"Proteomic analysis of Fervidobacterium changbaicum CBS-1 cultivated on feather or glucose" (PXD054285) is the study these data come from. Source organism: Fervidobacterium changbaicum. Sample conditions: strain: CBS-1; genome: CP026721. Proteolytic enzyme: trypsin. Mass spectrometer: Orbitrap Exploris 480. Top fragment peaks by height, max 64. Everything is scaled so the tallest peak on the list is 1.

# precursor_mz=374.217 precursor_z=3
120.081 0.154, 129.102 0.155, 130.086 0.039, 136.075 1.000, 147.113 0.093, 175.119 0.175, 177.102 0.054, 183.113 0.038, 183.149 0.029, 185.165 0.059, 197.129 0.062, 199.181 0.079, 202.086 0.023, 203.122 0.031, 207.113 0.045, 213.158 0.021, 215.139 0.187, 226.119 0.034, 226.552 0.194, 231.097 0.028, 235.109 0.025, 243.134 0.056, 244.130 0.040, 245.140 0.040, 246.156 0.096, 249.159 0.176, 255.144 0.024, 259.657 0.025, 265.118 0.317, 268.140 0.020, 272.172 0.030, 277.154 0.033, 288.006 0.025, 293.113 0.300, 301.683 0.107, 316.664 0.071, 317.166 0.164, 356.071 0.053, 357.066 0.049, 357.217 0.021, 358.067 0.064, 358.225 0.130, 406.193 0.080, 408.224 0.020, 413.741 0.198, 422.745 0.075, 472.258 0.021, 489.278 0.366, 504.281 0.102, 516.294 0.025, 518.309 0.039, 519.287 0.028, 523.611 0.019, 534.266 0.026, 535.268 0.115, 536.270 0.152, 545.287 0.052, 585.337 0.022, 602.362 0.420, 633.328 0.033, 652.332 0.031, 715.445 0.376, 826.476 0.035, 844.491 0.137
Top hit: LYELLDKAR
Conf.: 0.99
Competing matches: none close
Modified residues: none | Formula: C51H85N13O15 | Monoisotopic mass: 1119.6288 Da | Bonds covered: 7 of 8 | Protein match: Phosphate butyryltransferase (CBS1_01035, A0ABX5QPS2) | Taxon: Fervidobacterium changbaicum | Measured neutral mass: 1119.629 Da | Order taken from the database: D6-K7
Interpreted peaks: 136.075 Y immonium | 175.119 y1 | 215.139 internal EL-CO | 243.134 internal EL | 244.130 internal DK | 245.140 y4^2 | 246.156 y2 | 249.159 a2 | 265.118 internal YE-CO | 277.154 b2 | 293.113 internal YE | 301.683 y5^2 | 358.225 y6^2 | 406.193 b3 | 413.741 y7-H2O^2 | 422.745 y7^2 | 472.258 y4-NH3 | 489.278 y4 | 504.281 y8^2 | 519.287 b4 | 585.337 y5-NH3 | 602.362 y5 | 715.445 y6 | 826.476 y7-H2O | 844.491 y7